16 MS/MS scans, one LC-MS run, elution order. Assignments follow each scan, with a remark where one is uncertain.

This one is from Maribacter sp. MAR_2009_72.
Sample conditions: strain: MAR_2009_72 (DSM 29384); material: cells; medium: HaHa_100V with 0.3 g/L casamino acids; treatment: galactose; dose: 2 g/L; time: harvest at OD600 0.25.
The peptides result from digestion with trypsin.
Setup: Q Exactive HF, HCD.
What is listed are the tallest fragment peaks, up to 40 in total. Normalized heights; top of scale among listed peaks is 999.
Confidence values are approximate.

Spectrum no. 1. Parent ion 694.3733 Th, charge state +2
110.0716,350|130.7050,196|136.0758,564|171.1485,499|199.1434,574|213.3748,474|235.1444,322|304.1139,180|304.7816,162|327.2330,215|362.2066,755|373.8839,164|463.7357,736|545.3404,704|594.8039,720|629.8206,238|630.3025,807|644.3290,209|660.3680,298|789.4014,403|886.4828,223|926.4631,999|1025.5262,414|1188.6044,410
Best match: VVYVHEDIREK at M+1
ID confidence: 0.99
Intensity explained: 72%
Assigned peaks:
* 545.3404 = y4
* 660.3680 = y5
* 789.4014 = y6
* 926.4631 = y7
* 463.7357 = y7++
* 1025.5262 = y8
* 1188.6044 = y9
* 594.8039 = y9++
* 644.3290 = y10++
* 199.1434 = b2
* 362.2066 = b3
* 171.1485 = a2
* 110.0716 = imm H
* 136.0758 = imm Y

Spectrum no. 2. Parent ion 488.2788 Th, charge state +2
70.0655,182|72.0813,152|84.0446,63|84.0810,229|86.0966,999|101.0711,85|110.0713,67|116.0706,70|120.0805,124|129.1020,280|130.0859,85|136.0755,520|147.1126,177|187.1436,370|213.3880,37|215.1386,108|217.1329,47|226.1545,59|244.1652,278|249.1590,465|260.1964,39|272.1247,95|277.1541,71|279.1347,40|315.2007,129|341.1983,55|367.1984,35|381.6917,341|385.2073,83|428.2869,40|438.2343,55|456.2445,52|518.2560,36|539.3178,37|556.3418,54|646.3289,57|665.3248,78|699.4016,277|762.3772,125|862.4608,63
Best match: LYE(me)QIAPK
ID confidence: 0.90
Intensity explained: 72%
Assigned peaks:
* 147.1126 = y1
* 244.1652 = y2
* 315.2007 = y3
* 428.2869 = y4
* 556.3418 = y5
* 699.4016 = y6
* 862.4608 = y7
* 277.1541 = b2
* 129.1020 = y1-H2O
* 130.0859 = y1-NH3
* 226.1545 = y2-H2O
* 539.3178 = y5-NH3
* 341.1983 = y6-H2O++
* 249.1590 = a2
* 272.1247 = internal E(me)Q
* 367.1984 = internal E(me)QI-H2O
* 385.2073 = internal E(me)QI
* 456.2445 = internal E(me)QIA
* 70.0655 = imm P
* 84.0446 = imm Q-NH3
* 84.0810 = imm K-NH3
* 86.0966 = imm L/I
* 101.0711 = imm Q
* 136.0755 = imm Y

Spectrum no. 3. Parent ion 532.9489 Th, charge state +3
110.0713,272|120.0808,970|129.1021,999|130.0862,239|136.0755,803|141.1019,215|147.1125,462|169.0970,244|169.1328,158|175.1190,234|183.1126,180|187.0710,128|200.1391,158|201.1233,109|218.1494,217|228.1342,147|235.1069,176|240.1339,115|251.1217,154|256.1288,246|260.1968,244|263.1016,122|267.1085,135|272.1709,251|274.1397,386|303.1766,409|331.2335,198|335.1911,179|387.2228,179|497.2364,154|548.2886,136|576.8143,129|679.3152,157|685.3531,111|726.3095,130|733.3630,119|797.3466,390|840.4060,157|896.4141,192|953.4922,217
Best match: LNTDAKINDYISTK at M+1
ID confidence: 0.90
Intensity explained: 37%
Assigned peaks:
* 147.1125 = y1
* 335.1911 = y3
* 840.4060 = y7
* 953.4922 = y8
* 576.8143 = y10++
* 228.1342 = b2
* 129.1021 = y1-H2O
* 130.0862 = y1-NH3
* 733.3630 = y13-NH3++
* 497.2364 = b5-H2O
* 200.1391 = a2
* 136.0755 = imm Y

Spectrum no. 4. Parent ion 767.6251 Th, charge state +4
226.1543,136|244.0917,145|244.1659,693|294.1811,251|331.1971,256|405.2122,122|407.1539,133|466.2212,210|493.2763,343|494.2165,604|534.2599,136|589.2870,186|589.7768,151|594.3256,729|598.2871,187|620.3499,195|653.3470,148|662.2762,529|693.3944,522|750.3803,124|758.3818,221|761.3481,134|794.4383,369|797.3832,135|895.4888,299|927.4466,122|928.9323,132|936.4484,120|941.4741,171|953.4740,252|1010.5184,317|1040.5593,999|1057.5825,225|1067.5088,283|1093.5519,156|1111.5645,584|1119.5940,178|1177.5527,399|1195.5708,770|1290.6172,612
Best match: AGTGLSSHELNQPGTYQDVTDTTVTAQFK at M+1
ID confidence: 0.99
Intensity explained: 64%
Assigned peaks:
* 294.1811 = y2
* 493.2763 = y4
* 594.3256 = y5
* 693.3944 = y6
* 794.4383 = y7
* 895.4888 = y8
* 1010.5184 = y9
* 1111.5645 = y10
* 936.4484 = y17++
* 1290.6172 = y23++
* 927.4466 = y25+++
* 953.4740 = b10
* 1067.5088 = b11
* 534.2599 = b11++
* 1195.5708 = b12
* 598.2871 = b12++
* 928.9323 = b18++
* 405.2122 = y3-NH3
* 1093.5519 = y10-H2O
* 1177.5527 = b12-H2O
* 589.2870 = b12-H2O++
* 589.7768 = b12-NH3++
* 244.0917 = internal QD
* 407.1539 = internal YQD
* 662.2762 = internal PGTYQD

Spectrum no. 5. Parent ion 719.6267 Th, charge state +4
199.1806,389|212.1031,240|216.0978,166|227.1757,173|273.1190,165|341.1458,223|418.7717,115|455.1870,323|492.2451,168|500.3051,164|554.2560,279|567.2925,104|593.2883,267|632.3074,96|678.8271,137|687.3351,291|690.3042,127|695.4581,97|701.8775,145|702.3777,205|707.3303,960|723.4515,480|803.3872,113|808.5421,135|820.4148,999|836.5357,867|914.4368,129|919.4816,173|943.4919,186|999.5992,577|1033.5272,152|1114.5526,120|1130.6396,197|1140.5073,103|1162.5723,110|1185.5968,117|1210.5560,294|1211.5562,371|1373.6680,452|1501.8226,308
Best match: RPLLGSVIYMSQGVPNENVINTTSER at M+1
ID confidence: 0.99
Intensity explained: 86%
Assigned peaks:
* 492.2451 = y4
* 593.2883 = y5
* 707.3303 = y6
* 820.4148 = y7
* 919.4816 = y8
* 1033.5272 = y9
* 1162.5723 = y10
* 1373.6680 = y12
* 687.3351 = y12++
* 723.4515 = b7
* 836.5357 = b8
* 418.7717 = b8++
* 999.5992 = b9
* 500.3051 = b9++
* 1130.6396 = b10
* 701.8775 = b13++
* 1501.8226 = b14
* 690.3042 = y6-NH3
* 803.3872 = y7-NH3
* 678.8271 = y12-NH3++
* 695.4581 = a7
* 808.5421 = a8
* 199.1806 = internal LL-CO
* 212.1031 = internal PN
* 216.0978 = internal SQ
* 227.1757 = internal LL
* 273.1190 = internal SQG
* 341.1458 = internal PNE
* 455.1870 = internal PNEN
* 554.2560 = internal PNENV
* 702.3777 = b13++ isotope

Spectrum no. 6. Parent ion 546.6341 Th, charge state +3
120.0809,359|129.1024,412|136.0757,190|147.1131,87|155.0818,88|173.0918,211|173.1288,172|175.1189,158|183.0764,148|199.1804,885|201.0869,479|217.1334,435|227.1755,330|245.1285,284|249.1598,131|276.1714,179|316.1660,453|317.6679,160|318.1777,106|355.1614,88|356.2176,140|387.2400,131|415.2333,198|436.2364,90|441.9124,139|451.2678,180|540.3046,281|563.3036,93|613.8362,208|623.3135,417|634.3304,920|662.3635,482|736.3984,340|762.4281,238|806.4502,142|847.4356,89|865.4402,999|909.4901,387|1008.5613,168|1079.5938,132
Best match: EAIPFAVFKPTGFGR at M+1
ID confidence: 0.99
Intensity explained: 47%
Assigned peaks:
* 175.1189 = y1
* 436.2364 = y4
* 634.3304 = y6
* 317.6679 = y6++
* 762.4281 = y7
* 909.4901 = y8
* 1008.5613 = y9
* 1079.5938 = y10
* 540.3046 = y10++
* 613.8362 = y11++
* 662.3635 = y12++
* 441.9124 = y12+++
* 201.0869 = b2
* 183.0764 = b2-H2O
* 173.0918 = a2
* 316.1660 = internal PFA
* 415.2333 = internal PFAV
* 120.0809 = imm F

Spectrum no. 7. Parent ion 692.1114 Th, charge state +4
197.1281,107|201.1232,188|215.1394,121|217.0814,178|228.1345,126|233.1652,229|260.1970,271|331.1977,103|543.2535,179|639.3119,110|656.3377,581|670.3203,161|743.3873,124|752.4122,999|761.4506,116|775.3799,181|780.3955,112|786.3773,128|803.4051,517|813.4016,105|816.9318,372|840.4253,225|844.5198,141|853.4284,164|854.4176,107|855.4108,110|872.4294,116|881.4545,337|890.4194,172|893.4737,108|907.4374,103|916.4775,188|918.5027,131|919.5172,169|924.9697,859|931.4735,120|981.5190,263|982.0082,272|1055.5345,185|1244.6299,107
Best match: NKNEGIFLSEEPFRLNDETTGLLK at M+1
ID confidence: 0.90
Intensity explained: 62%
Assigned peaks:
* 260.1970 = y2
* 761.4506 = y7
* 752.4122 = y13++
* 816.9318 = y14++
* 881.4545 = y15++
* 924.9697 = y16++
* 981.5190 = y17++
* 543.2535 = b5
* 656.3377 = b6
* 803.4051 = b7
* 916.4775 = b8
* 639.3119 = b6-NH3
* 786.3773 = b7-NH3
* 201.1232 = internal LS
* 217.0814 = internal SE
* 228.1345 = internal LN
* 743.3873 = internal PFRLND

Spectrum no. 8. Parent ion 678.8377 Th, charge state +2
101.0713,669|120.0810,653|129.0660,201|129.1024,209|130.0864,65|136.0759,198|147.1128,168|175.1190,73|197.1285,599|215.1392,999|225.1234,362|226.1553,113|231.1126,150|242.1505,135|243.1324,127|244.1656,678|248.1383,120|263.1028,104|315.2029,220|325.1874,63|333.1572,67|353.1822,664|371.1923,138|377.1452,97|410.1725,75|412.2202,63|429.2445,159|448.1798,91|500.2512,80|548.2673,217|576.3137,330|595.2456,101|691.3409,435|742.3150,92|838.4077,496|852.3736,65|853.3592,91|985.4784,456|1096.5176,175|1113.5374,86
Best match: EIQFFDFNAPK at M+1
ID confidence: 0.99
Intensity explained: 82%
Assigned peaks:
* 147.1128 = y1
* 244.1656 = y2
* 315.2029 = y3
* 429.2445 = y4
* 576.3137 = y5
* 691.3409 = y6
* 838.4077 = y7
* 985.4784 = y8
* 1113.5374 = y9
* 243.1324 = b2
* 371.1923 = b3
* 129.1024 = y1-H2O
* 130.0864 = y1-NH3
* 226.1553 = y2-H2O
* 412.2202 = y4-NH3
* 1096.5176 = y9-NH3
* 548.2673 = y9-H2O++
* 225.1234 = b2-H2O
* 353.1822 = b3-H2O
* 500.2512 = b4-H2O
* 215.1392 = a2
* 242.1505 = internal IQ
* 263.1028 = internal FD
* 333.1572 = internal FNA
* 377.1452 = internal DFN
* 410.1725 = internal FFD
* 448.1798 = internal DFNA
* 101.0713 = imm Q
* 120.0810 = imm F

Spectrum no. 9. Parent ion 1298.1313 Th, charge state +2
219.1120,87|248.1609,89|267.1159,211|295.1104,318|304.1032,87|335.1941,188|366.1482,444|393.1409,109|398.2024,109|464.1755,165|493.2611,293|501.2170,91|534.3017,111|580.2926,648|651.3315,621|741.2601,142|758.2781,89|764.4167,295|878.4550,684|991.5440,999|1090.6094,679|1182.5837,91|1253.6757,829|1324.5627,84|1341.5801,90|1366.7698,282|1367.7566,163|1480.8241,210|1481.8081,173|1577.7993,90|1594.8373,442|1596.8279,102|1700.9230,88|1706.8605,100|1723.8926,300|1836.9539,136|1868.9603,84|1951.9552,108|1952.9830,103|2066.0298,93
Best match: YMAYNDLENNLYVLNLASGTSTK at M+1
ID confidence: 0.99
Intensity explained: 86%
Assigned peaks:
* 248.1609 = y2
* 335.1941 = y3
* 493.2611 = y5
* 580.2926 = y6
* 651.3315 = y7
* 764.4167 = y8
* 878.4550 = y9
* 991.5440 = y10
* 1090.6094 = y11
* 1253.6757 = y12
* 1366.7698 = y13
* 1480.8241 = y14
* 1594.8373 = y15
* 1723.8926 = y16
* 1836.9539 = y17
* 2066.0298 = y19
* 295.1104 = b2
* 366.1482 = b3
* 758.2781 = b6
* 1341.5801 = b11
* 1577.7993 = y15-NH3
* 1706.8605 = y16-NH3
* 741.2601 = b6-NH3
* 1324.5627 = b11-NH3
* 267.1159 = a2
* 393.1409 = internal YND
* 464.1755 = internal AYND

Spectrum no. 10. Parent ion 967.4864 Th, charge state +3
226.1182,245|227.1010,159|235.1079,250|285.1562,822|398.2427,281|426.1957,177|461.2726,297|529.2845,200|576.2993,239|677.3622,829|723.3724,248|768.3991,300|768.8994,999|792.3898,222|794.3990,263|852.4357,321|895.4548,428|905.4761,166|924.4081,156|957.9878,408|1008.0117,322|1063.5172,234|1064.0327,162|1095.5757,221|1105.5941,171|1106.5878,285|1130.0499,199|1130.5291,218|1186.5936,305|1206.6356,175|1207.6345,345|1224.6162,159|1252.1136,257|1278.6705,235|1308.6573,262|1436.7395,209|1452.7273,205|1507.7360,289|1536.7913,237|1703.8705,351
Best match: ANVLMLDEPTNHLDLESITAFN(deam)NSLK
ID confidence: 0.95
Intensity explained: 43%
Assigned peaks:
* 461.2726 = y4
* 576.2993 = y5
* 723.3724 = y6
* 794.3990 = y7
* 895.4548 = y8
* 1095.5757 = y10
* 1224.6162 = y11
* 1452.7273 = y13
* 1008.0117 = y18++
* 1130.0499 = y20++
* 1186.5936 = y21++
* 1252.1136 = y22++
* 1308.6573 = y23++
* 285.1562 = b3
* 398.2427 = b4
* 529.2845 = b5
* 1063.5172 = y19-H2O++
* 1064.0327 = y19-NH3++

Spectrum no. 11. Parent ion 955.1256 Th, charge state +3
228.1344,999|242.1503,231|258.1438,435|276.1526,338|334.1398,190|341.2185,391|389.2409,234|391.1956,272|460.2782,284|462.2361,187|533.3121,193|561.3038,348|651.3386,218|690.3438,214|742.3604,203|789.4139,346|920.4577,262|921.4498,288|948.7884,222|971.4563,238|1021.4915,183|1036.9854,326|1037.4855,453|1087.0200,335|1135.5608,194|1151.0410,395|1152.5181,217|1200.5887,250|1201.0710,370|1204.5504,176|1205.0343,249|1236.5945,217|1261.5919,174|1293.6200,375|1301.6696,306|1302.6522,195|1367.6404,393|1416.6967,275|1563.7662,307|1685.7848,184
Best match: KFDAVEVMTNYFDNEEERLAAIEK at M+2
ID confidence: 0.95
Intensity explained: 60%
Assigned peaks:
* 276.1526 = y2
* 389.2409 = y3
* 460.2782 = y4
* 1301.6696 = y11
* 651.3386 = y11++
* 1416.6967 = y12
* 1563.7662 = y13
* 971.4563 = y16++
* 1036.9854 = y17++
* 1151.0410 = y19++
* 1200.5887 = y20++
* 391.1956 = b3
* 462.2361 = b4
* 561.3038 = b5
* 690.3438 = b6
* 789.4139 = b7
* 920.4577 = b8
* 1021.4915 = b9
* 1135.5608 = b10
* 1293.6200 = b22++
* 258.1438 = y2-H2O
* 533.3121 = a5
* 948.7884 = prec-NH3+++
* 334.1398 = internal FDA
* 1037.4855 = y17++ isotope

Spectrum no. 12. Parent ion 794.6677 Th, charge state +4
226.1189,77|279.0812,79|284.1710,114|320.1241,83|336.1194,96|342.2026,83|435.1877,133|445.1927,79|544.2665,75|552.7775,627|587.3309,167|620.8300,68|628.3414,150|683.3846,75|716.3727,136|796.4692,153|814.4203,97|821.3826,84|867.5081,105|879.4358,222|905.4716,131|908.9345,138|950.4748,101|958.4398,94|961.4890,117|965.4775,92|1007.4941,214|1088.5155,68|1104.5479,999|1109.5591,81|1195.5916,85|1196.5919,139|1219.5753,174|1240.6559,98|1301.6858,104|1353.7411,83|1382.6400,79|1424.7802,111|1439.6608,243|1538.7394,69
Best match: VLESDLIAVRDQLLAVGYDPGAYEGFVHK at M+1
ID confidence: 0.90
Intensity explained: 64%
Assigned peaks:
* 284.1710 = y2
* 587.3309 = y5
* 716.3727 = y6
* 879.4358 = y7
* 950.4748 = y8
* 1007.4941 = y9
* 1104.5479 = y10
* 552.7775 = y10++
* 1219.5753 = y11
* 1382.6400 = y12
* 1439.6608 = y13
* 1538.7394 = y14
* 342.2026 = b3
* 544.2665 = b5
* 1109.5591 = y20-NH3++
* 226.1189 = internal PGA
* 336.1194 = internal GYD
* 435.1877 = internal VGYD
* 445.1927 = internal LESD

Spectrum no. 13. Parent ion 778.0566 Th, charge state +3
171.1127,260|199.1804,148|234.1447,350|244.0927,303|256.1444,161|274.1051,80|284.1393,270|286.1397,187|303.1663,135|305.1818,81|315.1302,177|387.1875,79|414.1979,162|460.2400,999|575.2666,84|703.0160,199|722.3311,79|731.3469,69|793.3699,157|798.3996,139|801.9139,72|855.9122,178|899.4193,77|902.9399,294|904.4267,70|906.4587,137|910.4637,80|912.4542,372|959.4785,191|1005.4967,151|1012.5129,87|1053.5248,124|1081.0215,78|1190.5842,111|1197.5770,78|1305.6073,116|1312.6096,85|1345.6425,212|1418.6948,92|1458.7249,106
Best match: VADQISDALLDHFLAFDPESK at M+1
ID confidence: 0.99
Intensity explained: 60%
Assigned peaks:
* 234.1447 = y2
* 460.2400 = y4
* 575.2666 = y5
* 722.3311 = y6
* 793.3699 = y7
* 906.4587 = y8
* 1053.5248 = y9
* 1190.5842 = y10
* 1305.6073 = y11
* 1418.6948 = y12
* 801.9139 = y14++
* 902.9399 = y16++
* 959.4785 = y17++
* 1081.0215 = y19++
* 171.1127 = b2
* 286.1397 = b3
* 414.1979 = b4
* 244.0927 = internal DQ
* 274.1051 = internal SDA
* 315.1302 = internal ADQ
* 387.1875 = internal ISDA

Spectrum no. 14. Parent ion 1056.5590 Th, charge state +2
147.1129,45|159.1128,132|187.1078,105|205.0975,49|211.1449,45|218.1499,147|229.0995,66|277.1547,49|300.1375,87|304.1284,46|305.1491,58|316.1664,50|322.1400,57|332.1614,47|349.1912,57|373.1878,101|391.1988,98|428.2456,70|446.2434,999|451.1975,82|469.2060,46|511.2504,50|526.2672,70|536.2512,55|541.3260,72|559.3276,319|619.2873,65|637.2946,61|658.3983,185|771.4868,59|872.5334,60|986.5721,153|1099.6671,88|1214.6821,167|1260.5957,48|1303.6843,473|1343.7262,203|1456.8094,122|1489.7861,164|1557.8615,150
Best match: SVFGYTLEDINTIVLPMAK at M+1
ID confidence: 0.99
Intensity explained: 76%
Assigned peaks:
* 147.1129 = y1
* 218.1499 = y2
* 349.1912 = y3
* 446.2434 = y4
* 559.3276 = y5
* 658.3983 = y6
* 771.4868 = y7
* 872.5334 = y8
* 986.5721 = y9
* 1214.6821 = y11
* 1343.7262 = y12
* 1456.8094 = y13
* 1557.8615 = y14
* 187.1078 = b2
* 391.1988 = b4
* 332.1614 = y3-NH3
* 541.3260 = y10-H2O++
* 316.1664 = b3-H2O
* 373.1878 = b4-H2O
* 536.2512 = b5-H2O
* 637.2946 = b6-H2O
* 159.1128 = a2
* 205.0975 = internal FG
* 211.1449 = internal LP
* 229.0995 = internal PM
* 300.1375 = internal PMA
* 304.1284 = internal GYT-H2O
* 322.1400 = internal GYT
* 469.2060 = internal FGYT

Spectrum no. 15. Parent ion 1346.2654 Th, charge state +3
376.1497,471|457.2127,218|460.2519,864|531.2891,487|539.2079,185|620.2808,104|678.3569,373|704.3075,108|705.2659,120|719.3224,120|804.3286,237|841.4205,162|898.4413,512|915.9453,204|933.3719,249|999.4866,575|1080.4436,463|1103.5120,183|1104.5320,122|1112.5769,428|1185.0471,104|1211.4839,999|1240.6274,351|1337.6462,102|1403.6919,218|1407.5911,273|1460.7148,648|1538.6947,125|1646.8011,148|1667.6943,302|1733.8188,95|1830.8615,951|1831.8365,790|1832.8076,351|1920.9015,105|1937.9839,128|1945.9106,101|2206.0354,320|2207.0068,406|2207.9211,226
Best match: DMGYTHVEFMPVMEYPYDPSWGYQLTGYFAPTSR at M+1
ID confidence: 0.99
Intensity explained: 79%
Assigned peaks:
* 460.2519 = y4
* 531.2891 = y5
* 678.3569 = y6
* 841.4205 = y7
* 898.4413 = y8
* 999.4866 = y9
* 1112.5769 = y10
* 1240.6274 = y11
* 1403.6919 = y12
* 1460.7148 = y13
* 1646.8011 = y14
* 1733.8188 = y15
* 1830.8615 = y16
* 915.9453 = y16++
* 1945.9106 = y17
* 2206.0354 = y19
* 1103.5120 = y19++
* 1185.0471 = y20++
* 705.2659 = b6
* 804.3286 = b7
* 933.3719 = b8
* 1080.4436 = b9
* 1211.4839 = b10
* 1407.5911 = b12
* 704.3075 = b12++
* 1667.6943 = b14
* 376.1497 = internal PYD
* 457.2127 = internal PVME

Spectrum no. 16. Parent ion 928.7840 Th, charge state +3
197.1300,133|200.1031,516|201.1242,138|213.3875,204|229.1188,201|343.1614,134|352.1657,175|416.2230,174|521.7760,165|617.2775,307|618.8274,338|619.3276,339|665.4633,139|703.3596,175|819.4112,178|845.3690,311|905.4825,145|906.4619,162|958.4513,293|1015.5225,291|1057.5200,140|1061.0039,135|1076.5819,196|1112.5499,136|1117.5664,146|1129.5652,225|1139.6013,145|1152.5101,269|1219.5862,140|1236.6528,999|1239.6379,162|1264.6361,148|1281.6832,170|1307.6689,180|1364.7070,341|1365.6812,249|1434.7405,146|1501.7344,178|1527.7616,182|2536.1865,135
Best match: AQFGFLMDAFQ(deam)YGAPPHGGLAFGLDR
ID confidence: 0.60
Close rivals: AQFGFLMDAFQYGAPPHGGLAFGLDR at M+1, probability 0.20; AQFGFLMDAFQYGAPPHGGIAFGLDR at M+1, probability 0.10
Assigned peaks (first sequence):
* 905.4825 = y9
* 521.7760 = y10++
* 1139.6013 = y11
* 1236.6528 = y12
* 618.8274 = y12++
* 1307.6689 = y13
* 1364.7070 = y14
* 1527.7616 = y15
* 1061.0039 = y20++
* 1219.5862 = y23++
* 200.1031 = b2
* 416.2230 = y8-NH3++
* 352.1657 = internal FGF
* 619.3276 = y12++ isotope